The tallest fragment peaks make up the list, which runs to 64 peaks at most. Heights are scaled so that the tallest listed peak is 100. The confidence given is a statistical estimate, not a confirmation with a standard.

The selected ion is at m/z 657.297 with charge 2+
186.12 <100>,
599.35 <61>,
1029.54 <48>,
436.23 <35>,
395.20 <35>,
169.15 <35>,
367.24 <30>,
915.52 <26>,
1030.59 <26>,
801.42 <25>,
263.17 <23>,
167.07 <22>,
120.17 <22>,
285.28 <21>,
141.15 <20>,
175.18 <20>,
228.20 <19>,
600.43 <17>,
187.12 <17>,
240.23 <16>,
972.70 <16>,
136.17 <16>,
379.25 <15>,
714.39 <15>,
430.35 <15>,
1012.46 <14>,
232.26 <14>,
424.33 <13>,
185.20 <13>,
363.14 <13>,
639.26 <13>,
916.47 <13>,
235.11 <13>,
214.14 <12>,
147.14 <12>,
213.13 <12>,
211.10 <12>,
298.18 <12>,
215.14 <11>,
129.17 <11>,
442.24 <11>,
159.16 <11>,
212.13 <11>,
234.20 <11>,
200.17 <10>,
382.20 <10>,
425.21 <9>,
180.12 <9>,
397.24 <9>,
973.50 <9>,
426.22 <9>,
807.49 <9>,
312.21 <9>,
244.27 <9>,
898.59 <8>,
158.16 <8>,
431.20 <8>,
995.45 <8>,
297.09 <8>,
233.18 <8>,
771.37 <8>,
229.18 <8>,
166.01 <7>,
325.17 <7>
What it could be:
1. ANVNNSDYGFGR (near certain, 99%)
PTMs: none
Chemical formula: C55H80N18O20
Explained intensity: 49%
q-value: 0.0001
From protein: NIF3-like protein 1 (551415, A0A7M7GXM3)
Residues: 169-180
Protein's organism: Apis mellifera
Neutral mass: 1312.579 Da
Matched peaks: 120.17 Imm-F, 136.17 Imm-Y, 158.16 a2 or y1-NH3, 169.15 b2-NH3, 175.18 y1, 186.12 b2, 214.14 y2-H2O, 232.26 y2, 285.28 b3, 379.25 y3, 382.20 b4-NH3, 436.23 y4, 599.35 y5, 714.39 y6, 801.42 y7, 915.52 y8, 916.47 y8 13C, 1012.46 y9-NH3, 1029.54 y9, 1030.59 y9 13C

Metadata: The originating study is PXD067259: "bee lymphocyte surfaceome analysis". The sample material stems from Apis mellifera. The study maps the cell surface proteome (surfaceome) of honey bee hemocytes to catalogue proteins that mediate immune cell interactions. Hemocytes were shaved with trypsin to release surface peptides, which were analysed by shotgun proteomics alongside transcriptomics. Experimental condition: material: hemocytes; extract: cell-surface tryptic shaving peptides. Proteolysis: trypsin. Instrument: Orbitrap Exploris 240, HCD. Low-resolution MS/MS; allow 0.5 m/z on fragment masses.